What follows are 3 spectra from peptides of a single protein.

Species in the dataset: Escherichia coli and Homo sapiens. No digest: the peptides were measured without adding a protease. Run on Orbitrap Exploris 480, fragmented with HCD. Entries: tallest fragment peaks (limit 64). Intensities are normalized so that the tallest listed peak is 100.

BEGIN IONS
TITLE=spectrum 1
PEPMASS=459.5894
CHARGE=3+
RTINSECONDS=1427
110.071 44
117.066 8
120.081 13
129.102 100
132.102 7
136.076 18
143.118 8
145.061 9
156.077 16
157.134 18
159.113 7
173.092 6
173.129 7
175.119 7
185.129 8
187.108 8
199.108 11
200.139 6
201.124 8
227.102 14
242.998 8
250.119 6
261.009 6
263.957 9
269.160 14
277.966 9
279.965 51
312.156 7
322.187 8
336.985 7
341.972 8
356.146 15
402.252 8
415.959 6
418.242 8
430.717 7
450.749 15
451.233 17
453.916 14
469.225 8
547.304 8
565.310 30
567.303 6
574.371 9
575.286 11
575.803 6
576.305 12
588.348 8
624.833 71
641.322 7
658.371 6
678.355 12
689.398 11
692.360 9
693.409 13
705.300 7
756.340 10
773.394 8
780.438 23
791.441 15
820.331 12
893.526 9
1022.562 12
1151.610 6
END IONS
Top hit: KPEELSKYRQV (prob. 99%)
Interpreted peaks:
- 402.252: y3
- 565.310: y4
- 693.409: y5
- 780.438: y6
- 893.526: y7
- 1022.562: y8
- 1151.610: y9
- 576.305: y9^2+
- 624.833: y10^2+
- 547.304: y4-H2O
- 567.303: y9-H2O^2+
- 453.916: p-NH3^3+
- 356.146: PEE internal
- 136.076: imm(Y)

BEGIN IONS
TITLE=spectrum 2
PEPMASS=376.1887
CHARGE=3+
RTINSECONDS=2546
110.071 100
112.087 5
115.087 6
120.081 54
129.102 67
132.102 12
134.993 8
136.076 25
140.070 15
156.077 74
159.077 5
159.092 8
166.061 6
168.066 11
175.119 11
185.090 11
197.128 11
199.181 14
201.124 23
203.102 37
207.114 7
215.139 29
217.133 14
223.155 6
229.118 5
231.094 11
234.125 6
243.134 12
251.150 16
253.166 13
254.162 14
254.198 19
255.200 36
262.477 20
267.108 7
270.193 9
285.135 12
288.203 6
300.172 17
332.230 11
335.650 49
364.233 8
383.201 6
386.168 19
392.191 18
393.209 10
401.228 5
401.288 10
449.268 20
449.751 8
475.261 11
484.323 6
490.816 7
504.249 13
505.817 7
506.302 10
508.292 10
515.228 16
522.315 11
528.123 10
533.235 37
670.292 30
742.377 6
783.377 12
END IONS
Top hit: TEILHFTEH (prob. 99%)
Interpreted peaks:
- 156.077: y1
- 386.168: y3
- 533.235: y4
- 670.292: y5
- 335.650: y5^2+
- 783.377: y6
- 392.191: y6^2+
- 231.094: b2
- 267.108: y2-H2O
- 515.228: y4-H2O
- 504.249: y8-H2O^2+
- 203.102: a2
- 215.139: EI-CO internal
- 223.155: LH-CO internal
- 243.134: EI internal
- 251.150: LH internal
- 285.135: HF internal
- 364.233: ILH internal
- 110.071: imm(H)
- 120.081: imm(F)

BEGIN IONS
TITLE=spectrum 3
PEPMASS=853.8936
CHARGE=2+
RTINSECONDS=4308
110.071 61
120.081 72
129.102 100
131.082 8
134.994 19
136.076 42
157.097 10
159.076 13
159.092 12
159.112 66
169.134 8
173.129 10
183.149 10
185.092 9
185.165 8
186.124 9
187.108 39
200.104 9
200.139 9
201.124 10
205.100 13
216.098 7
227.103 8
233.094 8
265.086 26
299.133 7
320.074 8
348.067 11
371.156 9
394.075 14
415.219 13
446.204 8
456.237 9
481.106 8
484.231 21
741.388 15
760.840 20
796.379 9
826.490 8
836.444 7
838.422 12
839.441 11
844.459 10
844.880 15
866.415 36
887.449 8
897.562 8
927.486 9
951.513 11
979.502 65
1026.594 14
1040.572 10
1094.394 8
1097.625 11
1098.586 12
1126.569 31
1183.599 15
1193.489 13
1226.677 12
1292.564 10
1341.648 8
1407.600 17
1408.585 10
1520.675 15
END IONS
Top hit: AQFHPDGLIFGTGTMD (prob. 99%)
Interpreted peaks:
- 265.086: y2
- 200.104: b2
- 484.231: b4
- 866.415: b8
- 979.502: b9
- 1126.569: b10
- 1183.599: b11
- 456.237: a4
- 838.422: a8
- 951.513: a9
- 216.098: GTG internal
- 110.071: imm(H)
- 120.081: imm(F)

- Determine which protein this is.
  Pre-mRNA-processing factor 19 (PRPF19, Q9UMS4, Homo sapiens).

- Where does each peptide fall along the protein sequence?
  KPEELSKYRQV (200-210), AQFHPDGLIFGTGTMD (356-371), TEILHFTEH (466-474).

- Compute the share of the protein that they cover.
  Sequence coverage: 36/504 residues, 7%.